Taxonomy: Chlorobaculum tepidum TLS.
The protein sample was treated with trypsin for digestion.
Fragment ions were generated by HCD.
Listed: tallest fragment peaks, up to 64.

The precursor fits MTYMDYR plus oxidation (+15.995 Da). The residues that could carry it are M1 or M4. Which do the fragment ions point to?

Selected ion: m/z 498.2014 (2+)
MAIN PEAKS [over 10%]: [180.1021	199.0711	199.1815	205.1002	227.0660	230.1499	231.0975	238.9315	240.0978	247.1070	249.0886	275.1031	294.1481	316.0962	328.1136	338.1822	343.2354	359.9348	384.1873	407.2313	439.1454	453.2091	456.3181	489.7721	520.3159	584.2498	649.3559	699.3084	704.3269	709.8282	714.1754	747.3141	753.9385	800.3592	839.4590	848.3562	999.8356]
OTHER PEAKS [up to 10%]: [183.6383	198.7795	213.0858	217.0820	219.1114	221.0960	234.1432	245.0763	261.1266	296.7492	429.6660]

Take y4 at 584.2498, y5 at 747.3141 and y6 at 848.3562: this evidence fits M1 and not M4. M(ox)TYMDYR, modified at M1.

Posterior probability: 99%
Ion assignments: 338.1822 is y2 +YR, 453.2091 is y3 +D, 584.2498 is y4 +M, 747.3141 is y5 +Y, 848.3562 is y6 +T, 249.0886 is b2 +M(ox)T, 221.0960 is a2